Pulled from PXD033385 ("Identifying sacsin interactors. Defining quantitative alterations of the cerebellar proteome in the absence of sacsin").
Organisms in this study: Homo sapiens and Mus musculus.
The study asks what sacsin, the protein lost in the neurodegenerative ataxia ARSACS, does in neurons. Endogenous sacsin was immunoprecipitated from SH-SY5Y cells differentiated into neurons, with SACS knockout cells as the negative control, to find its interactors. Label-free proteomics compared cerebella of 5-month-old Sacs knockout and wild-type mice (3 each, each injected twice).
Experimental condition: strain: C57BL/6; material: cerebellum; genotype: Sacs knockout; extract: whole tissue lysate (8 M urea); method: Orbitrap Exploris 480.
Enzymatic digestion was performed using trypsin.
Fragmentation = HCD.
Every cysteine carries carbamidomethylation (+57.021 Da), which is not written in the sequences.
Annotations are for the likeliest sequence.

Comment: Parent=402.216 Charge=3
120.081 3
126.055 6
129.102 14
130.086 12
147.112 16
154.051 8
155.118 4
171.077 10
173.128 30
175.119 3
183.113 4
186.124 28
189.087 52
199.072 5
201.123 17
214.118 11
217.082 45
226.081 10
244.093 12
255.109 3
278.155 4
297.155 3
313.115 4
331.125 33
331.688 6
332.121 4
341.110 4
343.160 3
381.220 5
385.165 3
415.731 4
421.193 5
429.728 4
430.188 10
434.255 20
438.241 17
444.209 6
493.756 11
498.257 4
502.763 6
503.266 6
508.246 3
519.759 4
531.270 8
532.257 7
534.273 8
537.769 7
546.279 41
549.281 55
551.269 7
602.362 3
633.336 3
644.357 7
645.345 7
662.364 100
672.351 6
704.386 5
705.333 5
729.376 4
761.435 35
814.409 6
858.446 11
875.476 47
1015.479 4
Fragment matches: {"y1": 147.11, "y2": 278.16, "y3": 434.26, "y4": 549.28, "y5": 662.36, "y5^2": 331.69, "y6": 761.44, "y6^2": 381.22, "y7": 875.48, "y7^2": 438.24, "y8^2": 502.76, "y9^2": 546.28, "b2": 201.12, "b4": 444.21, "y1-H2O": 129.10, "y1-NH3": 130.09, "y4-H2O": 531.27, "y4-NH3": 532.26, "y5-H2O": 644.36, "y5-NH3": 645.35, "y7-NH3": 858.45, "y7-NH3^2": 429.73, "y8-H2O^2": 493.76, "y9-NH3^2": 537.77, "b2-H2O": 183.11, "a2": 173.13, "int NV-CO": 186.12, "int SE-CO": 189.09, "int SE-H2O": 199.07, "int NV": 214.12, "int SE": 217.08, "int EN-H2O": 226.08, "int EN": 244.09, "int SEN-H2O": 313.12, "int SEN": 331.13, "int ENV": 343.16, "y8^2 iso1": 503.27}
Assignment: LSENVIDRMK, 99%
Elemental formula: C50H89N15O17S
Explained intensity: 84%
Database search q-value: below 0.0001